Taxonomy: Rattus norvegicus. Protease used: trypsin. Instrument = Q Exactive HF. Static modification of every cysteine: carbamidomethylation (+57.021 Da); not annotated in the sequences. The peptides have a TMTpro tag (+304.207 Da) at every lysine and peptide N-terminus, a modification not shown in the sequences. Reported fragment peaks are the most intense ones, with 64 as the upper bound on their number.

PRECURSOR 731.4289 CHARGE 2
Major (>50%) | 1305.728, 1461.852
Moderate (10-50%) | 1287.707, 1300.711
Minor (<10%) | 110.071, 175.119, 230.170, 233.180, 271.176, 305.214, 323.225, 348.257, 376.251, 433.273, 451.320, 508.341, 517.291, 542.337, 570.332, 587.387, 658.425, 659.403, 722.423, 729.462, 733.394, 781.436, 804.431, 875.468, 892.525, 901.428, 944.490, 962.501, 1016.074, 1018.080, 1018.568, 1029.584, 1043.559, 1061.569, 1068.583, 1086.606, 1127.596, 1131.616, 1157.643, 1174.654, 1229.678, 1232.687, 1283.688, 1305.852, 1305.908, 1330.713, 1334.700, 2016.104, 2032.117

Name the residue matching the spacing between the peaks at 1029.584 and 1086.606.
Delta = 57.022; match: glycine (G) (residue mass 57.021).

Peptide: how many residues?
11 amino acid residues.

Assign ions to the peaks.
110.071 (imm(H)); 175.119 (y1+); 271.176 (y2-NH3+); 305.214 (cleaved tag); 348.257 (a1+); 376.251 (b1+); 433.273 (b2+); 542.337 (a3+); 570.332 (b3+); 587.387 (y5+); 658.425 (y6+); 722.423 (parent-H2O++); 729.462 (y7+); 733.394 (b4+); 804.431 (b5+); 875.468 (b6+); 892.525 (y8+); 944.490 (b7-H2O+); 962.501 (b7+); 1029.584 (y9+); 1043.559 (b8-H2O+); 1061.569 (b8+); 1086.606 (y10+); 1174.654 (b9+); 1461.852 (parent+)

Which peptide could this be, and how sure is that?
AGHYAASVIIR
Probability correct: 99%
Close rivals: none close

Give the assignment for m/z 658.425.
What appears at m/z 658.425 is y6+, namely the last 6 residues (ASVIIR), charge 1+.

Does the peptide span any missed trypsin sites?
Zero.